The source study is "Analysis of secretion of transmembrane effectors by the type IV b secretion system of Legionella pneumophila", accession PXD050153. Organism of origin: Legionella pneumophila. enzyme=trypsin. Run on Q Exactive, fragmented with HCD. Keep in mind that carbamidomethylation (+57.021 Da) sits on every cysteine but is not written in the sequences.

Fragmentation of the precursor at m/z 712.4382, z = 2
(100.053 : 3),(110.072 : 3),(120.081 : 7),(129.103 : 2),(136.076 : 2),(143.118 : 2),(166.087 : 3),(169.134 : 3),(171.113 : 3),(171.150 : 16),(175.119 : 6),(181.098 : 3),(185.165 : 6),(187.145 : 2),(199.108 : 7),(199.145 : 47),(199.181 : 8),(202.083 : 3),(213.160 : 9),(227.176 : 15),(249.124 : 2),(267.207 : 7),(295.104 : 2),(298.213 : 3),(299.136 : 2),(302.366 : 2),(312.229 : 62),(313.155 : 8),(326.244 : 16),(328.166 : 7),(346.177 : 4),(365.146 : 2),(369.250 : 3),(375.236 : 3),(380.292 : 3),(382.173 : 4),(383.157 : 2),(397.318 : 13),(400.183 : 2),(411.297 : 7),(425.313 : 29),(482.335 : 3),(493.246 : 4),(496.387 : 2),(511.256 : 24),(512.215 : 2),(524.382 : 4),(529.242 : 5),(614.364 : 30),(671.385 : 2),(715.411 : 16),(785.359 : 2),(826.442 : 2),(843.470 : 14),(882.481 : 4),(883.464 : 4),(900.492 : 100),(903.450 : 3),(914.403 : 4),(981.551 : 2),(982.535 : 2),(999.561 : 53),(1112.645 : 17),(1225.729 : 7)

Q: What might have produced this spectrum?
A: VVLLVGQTPAASLR 0.99

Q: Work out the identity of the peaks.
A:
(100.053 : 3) [unknown],(110.072 : 3) [unknown],(120.081 : 7) [unknown],(129.103 : 2) [unknown],(136.076 : 2) [unknown],(143.118 : 2) [unknown],(166.087 : 3) [unknown],(169.134 : 3) [unknown],(171.113 : 3) [int. TP-CO],(171.150 : 16) [a2],(175.119 : 6) [y1],(181.098 : 3) [int. TP-H2O],(185.165 : 6) [int. VL-CO],(187.145 : 2) [unknown],(199.108 : 7) [int. TP],(199.145 : 47) [b2],(199.181 : 8) [int. LL-CO],(202.083 : 3) [unknown],(213.160 : 9) [int. VL],(227.176 : 15) [int. LL],(249.124 : 2) [unknown],(267.207 : 7) [unknown],(295.104 : 2) [unknown],(298.213 : 3) [unknown],(299.136 : 2) [unknown],(302.366 : 2) [unknown],(312.229 : 62) [b3],(313.155 : 8) [unknown],(326.244 : 16) [int. VLL],(328.166 : 7) [unknown],(346.177 : 4) [unknown],(365.146 : 2) [unknown],(369.250 : 3) [unknown],(375.236 : 3) [y3],(380.292 : 3) [unknown],(382.173 : 4) [unknown],(383.157 : 2) [unknown],(397.318 : 13) [a4],(400.183 : 2) [unknown],(411.297 : 7) [unknown],(425.313 : 29) [b4],(482.335 : 3) [unknown],(493.246 : 4) [unknown],(496.387 : 2) [a5],(511.256 : 24) [unknown],(512.215 : 2) [unknown],(524.382 : 4) [b5],(529.242 : 5) [unknown],(614.364 : 30) [y6],(671.385 : 2) [unknown],(715.411 : 16) [y7],(785.359 : 2) [unknown],(826.442 : 2) [y8-NH3],(843.470 : 14) [y8],(882.481 : 4) [y9-H2O],(883.464 : 4) [y9-NH3],(900.492 : 100) [y9],(903.450 : 3) [unknown],(914.403 : 4) [unknown],(981.551 : 2) [y10-H2O],(982.535 : 2) [y10-NH3],(999.561 : 53) [y10],(1112.645 : 17) [y11],(1225.729 : 7) [y12]